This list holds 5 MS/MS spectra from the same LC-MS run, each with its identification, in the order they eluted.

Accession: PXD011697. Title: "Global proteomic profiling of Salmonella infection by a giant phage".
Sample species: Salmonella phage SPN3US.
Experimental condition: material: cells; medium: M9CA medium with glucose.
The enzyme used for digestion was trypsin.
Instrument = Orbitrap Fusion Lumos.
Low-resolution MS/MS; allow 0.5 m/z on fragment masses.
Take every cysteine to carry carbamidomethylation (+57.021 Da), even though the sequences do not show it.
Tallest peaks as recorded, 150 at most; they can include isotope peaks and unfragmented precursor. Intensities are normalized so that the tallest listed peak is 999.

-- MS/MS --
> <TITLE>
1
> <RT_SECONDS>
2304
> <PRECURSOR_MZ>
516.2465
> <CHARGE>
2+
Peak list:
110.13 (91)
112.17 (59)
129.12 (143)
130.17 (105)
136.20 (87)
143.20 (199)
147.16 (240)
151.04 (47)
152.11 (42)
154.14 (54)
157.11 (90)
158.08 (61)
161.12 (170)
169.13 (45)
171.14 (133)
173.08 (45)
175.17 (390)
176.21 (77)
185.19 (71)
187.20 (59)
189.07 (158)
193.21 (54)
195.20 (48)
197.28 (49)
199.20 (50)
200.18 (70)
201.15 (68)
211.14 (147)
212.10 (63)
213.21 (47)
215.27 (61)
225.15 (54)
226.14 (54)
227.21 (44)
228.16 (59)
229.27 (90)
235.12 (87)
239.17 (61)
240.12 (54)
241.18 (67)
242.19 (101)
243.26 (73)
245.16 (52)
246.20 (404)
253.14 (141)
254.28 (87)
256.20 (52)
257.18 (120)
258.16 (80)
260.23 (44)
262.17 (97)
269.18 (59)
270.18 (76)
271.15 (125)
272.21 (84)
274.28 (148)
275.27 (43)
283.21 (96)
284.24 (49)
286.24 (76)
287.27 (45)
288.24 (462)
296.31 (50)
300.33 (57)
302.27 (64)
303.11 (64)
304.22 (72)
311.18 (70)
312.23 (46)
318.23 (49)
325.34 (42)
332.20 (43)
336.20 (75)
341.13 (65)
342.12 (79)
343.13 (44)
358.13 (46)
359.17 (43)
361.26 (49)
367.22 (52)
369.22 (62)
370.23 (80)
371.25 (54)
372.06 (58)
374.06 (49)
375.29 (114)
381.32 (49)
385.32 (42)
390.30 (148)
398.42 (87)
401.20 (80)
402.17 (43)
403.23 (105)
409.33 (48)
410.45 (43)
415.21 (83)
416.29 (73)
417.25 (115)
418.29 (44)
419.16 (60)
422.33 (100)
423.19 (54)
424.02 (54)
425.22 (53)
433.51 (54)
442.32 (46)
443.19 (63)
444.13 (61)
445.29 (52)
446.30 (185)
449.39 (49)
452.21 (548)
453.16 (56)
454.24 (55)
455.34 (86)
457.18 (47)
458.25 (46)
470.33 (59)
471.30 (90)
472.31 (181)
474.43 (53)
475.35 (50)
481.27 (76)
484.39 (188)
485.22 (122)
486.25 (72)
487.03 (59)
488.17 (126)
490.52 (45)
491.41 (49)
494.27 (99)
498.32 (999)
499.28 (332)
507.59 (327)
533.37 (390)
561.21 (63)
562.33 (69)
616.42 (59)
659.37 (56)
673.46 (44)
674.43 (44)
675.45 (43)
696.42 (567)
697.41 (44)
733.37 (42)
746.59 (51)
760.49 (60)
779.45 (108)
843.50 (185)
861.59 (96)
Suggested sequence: TSM[Oxidation]YSAISR
Probability: 99%
Monoisotopic mass: 1030.4753 Da
Cleavages seen: 7 of 8
Protein's organism: Salmonella phage
Order taken from the database: T1-S2
Assignments: 696.42 y6, 533.37 y5, 175.17 y1, 507.59 prec-H2O^2, 446.30 y4, 843.50 y7, 161.12 a2, 189.07 b2, 171.14 b2-H2O, 375.29 y3, 422.33 y7^2, 262.17 y2, 157.11 y1-H2O, 136.20 immonium Y, 481.27 b4-H2O, 336.20 b3, 318.23 b3-H2O, 697.41 y6 isotope

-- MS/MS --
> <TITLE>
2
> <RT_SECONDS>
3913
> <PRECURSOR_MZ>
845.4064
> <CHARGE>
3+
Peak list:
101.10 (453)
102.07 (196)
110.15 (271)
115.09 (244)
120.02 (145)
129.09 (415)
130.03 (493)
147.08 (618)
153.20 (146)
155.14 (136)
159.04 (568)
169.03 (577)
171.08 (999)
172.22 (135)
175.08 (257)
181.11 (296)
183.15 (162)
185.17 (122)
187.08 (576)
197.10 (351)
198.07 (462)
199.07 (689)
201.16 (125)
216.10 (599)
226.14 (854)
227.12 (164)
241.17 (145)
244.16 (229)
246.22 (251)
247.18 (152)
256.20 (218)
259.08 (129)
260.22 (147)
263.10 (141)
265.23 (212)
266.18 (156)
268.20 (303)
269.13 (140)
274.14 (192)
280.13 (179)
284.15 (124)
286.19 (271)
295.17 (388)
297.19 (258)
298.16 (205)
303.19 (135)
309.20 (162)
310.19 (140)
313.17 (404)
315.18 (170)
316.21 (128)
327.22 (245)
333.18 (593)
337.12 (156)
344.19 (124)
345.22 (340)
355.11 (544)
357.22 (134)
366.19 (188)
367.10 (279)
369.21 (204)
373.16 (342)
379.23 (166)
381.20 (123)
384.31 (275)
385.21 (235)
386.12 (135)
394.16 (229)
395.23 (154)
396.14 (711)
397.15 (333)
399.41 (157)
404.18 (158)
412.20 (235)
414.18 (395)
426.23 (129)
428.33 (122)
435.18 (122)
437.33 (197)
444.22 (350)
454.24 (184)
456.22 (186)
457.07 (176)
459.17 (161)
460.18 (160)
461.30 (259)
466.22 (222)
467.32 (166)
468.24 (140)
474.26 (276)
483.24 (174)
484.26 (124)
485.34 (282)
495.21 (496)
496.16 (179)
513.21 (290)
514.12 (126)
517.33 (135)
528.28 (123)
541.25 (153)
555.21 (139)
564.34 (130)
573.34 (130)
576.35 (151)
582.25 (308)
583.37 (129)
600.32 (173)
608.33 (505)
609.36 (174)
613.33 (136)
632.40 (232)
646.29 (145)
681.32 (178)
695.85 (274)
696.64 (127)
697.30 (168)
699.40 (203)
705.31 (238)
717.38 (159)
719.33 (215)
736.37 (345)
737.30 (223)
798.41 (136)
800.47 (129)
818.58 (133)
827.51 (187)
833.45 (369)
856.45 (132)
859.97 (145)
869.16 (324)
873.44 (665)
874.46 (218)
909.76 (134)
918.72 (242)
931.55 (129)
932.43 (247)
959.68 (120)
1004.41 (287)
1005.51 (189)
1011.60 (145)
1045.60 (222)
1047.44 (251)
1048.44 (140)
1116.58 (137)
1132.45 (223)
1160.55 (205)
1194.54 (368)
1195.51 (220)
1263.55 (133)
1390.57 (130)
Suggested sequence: TPQSVSVVTNEEMQMHQFQSVK
Probability: 99%
Monoisotopic mass: 2533.1941 Da
Cleavages seen: 18 of 21
Order taken from the database: T1-P2, N10-E12
Assignments: 171.08 a2, 396.14 b4-H2O, 199.07 b2, 873.44 y7, 147.08 y1, 333.18 y3, 608.33 y5, 495.21 b5-H2O, 129.09 y1-H2O, 414.18 b4, 1194.54 b21^2, 736.37 y6, 869.16 y14^2, 582.25 b6-H2O, 181.11 b2-H2O, 513.21 b5, 1004.41 y8, 110.15 immonium H, 461.30 y4, 246.22 y2, 327.22 b3, 1132.45 y9, 874.46 y7 isotope, 719.33 y6-NH3, 699.40 b7, 1005.51 y8 isotope, 496.16 b5-H2O isotope, 681.32 b7-H2O, 609.36 y5 isotope, 600.32 b6, 315.18 y3-H2O, 120.02 immonium F, 1011.60 y17^2, 798.41 b8, 1263.55 y10, 818.58 y13^2, 856.45 y7-NH3, 583.37 b6-H2O isotope, 514.12 b5 isotope

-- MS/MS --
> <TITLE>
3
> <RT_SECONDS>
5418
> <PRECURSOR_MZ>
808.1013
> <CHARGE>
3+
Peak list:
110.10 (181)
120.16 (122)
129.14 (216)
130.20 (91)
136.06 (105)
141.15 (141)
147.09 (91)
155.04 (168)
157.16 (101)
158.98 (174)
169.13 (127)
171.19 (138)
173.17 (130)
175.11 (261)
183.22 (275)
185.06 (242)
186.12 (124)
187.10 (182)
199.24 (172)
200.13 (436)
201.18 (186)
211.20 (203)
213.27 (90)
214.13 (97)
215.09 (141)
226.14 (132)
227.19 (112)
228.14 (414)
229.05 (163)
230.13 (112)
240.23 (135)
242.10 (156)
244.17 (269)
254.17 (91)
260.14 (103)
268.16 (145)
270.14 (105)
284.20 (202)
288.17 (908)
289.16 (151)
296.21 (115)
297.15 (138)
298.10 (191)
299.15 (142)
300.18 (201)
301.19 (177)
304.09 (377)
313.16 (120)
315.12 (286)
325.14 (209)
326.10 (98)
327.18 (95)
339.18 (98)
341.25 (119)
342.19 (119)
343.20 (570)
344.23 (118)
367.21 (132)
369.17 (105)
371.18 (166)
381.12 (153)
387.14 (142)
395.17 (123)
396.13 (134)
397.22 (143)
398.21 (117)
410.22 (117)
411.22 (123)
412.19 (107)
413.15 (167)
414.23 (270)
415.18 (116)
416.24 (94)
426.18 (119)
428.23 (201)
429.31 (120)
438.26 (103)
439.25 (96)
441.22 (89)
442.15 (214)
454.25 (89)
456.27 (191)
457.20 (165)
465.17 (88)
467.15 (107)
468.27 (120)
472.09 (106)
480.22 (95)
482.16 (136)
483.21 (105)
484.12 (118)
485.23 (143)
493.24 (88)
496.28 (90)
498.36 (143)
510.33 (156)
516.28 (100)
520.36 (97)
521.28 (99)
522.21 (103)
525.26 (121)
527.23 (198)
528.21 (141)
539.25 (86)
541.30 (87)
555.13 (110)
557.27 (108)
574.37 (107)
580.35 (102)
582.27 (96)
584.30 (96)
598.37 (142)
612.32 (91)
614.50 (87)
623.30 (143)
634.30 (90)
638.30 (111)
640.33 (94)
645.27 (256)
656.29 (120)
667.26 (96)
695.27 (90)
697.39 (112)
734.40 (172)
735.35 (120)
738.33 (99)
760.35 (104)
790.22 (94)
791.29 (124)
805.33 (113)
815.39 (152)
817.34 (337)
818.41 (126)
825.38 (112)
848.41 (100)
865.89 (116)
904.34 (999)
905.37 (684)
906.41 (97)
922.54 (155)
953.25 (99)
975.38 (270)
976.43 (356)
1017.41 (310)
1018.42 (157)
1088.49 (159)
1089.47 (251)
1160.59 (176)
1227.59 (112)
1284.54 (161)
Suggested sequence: AGDVVLTGTPAGVGPLLSGDELDIR
Probability: 99%
Monoisotopic mass: 2421.2751 Da
Cleavages seen: 14 of 24
Order taken from the database: A1-V4, L6-T7, G8-G12, P15-L16, L22-D23
Assignments: 904.34 y8, 288.17 y2, 905.37 y8 isotope, 343.20 b4, 817.34 y7, 1017.41 y9, 175.11 y1, 645.27 y5, 442.15 b5, 325.14 b4-H2O, 1284.54 y12, 1018.42 y9 isotope, 598.37 b14^2, 818.41 y7 isotope, 656.29 b7, 1227.59 y11, 270.14 y2-H2O, 760.35 y6, 516.28 y4, 520.36 b12^2

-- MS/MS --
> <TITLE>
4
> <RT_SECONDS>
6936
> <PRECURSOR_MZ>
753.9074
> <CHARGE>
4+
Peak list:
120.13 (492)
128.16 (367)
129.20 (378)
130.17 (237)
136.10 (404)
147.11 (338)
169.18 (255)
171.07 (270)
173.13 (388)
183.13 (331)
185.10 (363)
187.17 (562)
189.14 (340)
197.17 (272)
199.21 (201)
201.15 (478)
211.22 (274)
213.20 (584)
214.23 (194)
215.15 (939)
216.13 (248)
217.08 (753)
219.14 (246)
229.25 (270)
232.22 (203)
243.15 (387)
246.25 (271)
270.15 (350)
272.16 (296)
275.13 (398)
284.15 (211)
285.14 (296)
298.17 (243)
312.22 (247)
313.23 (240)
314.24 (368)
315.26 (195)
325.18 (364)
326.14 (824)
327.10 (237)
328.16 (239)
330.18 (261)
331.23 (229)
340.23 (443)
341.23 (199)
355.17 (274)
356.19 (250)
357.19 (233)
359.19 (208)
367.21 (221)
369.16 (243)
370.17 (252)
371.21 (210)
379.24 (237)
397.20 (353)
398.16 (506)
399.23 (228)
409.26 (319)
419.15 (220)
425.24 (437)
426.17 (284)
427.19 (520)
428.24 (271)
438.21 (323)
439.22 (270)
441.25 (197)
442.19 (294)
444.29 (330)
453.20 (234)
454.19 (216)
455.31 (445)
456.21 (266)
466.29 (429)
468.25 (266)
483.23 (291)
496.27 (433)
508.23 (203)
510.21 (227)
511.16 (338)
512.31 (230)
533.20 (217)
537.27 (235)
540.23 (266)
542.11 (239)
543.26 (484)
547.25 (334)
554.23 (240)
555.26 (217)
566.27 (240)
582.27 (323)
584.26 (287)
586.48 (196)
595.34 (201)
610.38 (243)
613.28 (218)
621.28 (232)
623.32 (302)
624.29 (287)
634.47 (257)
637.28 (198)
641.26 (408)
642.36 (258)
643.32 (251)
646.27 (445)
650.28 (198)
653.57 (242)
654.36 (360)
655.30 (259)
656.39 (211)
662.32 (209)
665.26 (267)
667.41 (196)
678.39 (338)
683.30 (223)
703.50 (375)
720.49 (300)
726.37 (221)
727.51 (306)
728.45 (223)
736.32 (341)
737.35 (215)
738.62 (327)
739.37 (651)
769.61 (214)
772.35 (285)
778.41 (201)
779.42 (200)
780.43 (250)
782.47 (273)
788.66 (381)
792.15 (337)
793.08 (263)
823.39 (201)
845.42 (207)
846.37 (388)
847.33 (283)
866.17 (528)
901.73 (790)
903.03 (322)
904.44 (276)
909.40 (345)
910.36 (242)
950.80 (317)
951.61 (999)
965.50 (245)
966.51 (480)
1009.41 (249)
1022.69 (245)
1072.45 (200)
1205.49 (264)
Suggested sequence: VTSVSVSPLELPDLVAVSFYHNDVLVGR
Probability: 90%
Monoisotopic mass: 3011.5968 Da
Cleavages seen: 9 of 27
Protein's organism: Salmonella phage
Order taken from the database: V1-T2, S3-L11, P12-L14, V15-F19, N22-D23, L25-V26, G27-R28
Assignments: 120.13 immonium F, 543.26 y5, 201.15 b2, 136.10 immonium Y, 173.13 a2, 788.66 y14^2, 909.40 y8, 444.29 y4, 950.80 y17^2, 772.35 y7, 910.36 y8 isotope, 232.22 y2, 1072.45 y9

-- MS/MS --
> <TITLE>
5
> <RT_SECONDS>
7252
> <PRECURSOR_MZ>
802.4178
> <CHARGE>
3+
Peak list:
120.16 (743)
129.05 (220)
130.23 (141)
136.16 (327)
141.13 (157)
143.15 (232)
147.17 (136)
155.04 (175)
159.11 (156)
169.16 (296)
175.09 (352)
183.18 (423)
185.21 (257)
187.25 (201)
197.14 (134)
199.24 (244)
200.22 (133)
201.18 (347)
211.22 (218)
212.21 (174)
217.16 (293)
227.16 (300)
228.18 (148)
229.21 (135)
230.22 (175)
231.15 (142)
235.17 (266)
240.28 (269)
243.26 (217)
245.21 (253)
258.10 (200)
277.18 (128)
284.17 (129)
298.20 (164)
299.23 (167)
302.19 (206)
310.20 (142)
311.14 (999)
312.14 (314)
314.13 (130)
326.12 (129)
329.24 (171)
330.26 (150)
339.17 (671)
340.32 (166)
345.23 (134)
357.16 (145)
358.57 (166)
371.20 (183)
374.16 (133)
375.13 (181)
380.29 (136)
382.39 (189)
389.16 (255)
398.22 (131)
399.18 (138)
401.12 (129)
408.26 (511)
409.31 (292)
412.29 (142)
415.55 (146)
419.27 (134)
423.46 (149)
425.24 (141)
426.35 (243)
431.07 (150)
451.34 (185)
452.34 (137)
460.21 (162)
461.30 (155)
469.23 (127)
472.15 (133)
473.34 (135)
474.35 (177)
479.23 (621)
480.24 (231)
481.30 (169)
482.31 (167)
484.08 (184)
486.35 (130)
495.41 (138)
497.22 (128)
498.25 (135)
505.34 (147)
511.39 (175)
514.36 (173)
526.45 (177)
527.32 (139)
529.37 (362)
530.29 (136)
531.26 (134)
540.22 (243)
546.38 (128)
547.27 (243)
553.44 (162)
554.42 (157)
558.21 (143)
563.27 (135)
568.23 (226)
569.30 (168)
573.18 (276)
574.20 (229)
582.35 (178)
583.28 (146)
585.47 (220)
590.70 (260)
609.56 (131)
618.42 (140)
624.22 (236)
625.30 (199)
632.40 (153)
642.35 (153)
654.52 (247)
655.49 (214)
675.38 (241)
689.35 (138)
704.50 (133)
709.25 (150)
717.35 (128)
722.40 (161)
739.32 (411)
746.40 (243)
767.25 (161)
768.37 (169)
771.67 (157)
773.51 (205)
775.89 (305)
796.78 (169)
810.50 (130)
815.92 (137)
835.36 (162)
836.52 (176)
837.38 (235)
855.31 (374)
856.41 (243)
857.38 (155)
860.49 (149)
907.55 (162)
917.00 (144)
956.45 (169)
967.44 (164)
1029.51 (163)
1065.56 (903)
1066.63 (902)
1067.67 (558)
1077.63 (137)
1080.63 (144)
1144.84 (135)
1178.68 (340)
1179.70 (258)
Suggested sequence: [Gln->pyro-Glu]-QGAVSAAPFGSASILPISWMYIR
Probability: 99%
Monoisotopic mass: 2404.2249 Da
Cleavages seen: 13 of 22
Order taken from the database: Q1-G2, A3-V4, S5-A6, P8-S11, S13-I14, P16-I17, Y21-I22
Assignments: 311.14 a4, 1065.56 y8, 120.16 immonium F, 339.17 b4, 855.31 y6, 175.09 y1, 1178.68 y9, 136.16 immonium Y, 775.89 b17^2, 169.16 b2, 1179.70 y9 isotope, 856.41 y6 isotope, 837.38 y6-H2O, 568.23 b7, 451.34 y3, 582.35 y4, 514.36 b12^2, 768.37 y5, 956.45 b11, 159.11 immonium W, 497.22 b6